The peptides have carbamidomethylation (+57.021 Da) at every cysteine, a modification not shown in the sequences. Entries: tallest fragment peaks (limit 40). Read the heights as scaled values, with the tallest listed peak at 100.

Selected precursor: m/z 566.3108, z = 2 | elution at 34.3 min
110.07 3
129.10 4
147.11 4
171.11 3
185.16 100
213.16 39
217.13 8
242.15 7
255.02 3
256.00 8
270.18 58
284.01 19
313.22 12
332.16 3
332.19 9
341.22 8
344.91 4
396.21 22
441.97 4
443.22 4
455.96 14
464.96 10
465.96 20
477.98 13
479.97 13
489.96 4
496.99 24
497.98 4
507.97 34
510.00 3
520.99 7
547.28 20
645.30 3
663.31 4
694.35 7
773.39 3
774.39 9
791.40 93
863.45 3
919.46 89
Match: VIGAPFSQGQK
Probability correct: 0.99
Other possibilities: n/a
Modified residues: none
Monoisotopic mass: 1130.6084 Da
Mass error: -1.2 ppm
Cleavages seen: 7 of 10
From protein: Arginase-2, mitochondrial (ARG2, P78540)
Species: Homo sapiens
Measured neutral mass: 1130.607 Da
Order not fixed by the main ion series: V1-I2, S7-Q8, G9-Q10
Labelled peaks:
m/z 185.16: a2
m/z 791.40: y7
m/z 919.46: y9
m/z 270.18: b3
m/z 213.16: b2
m/z 396.21: y7 2+
m/z 547.28: y5
m/z 313.22: a4
m/z 332.19: y3
m/z 341.22: b4
m/z 694.35: y6
m/z 242.15: internal IGA
m/z 129.10: y1-H2O
m/z 443.22: y4-NH3
m/z 147.11: y1
m/z 171.11: internal IG
m/z 332.16: internal PFS
m/z 645.30: internal PFSQGQ
m/z 773.39: y7-H2O

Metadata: Sample source (organism): Homo sapiens. Fragmentation used: HCD.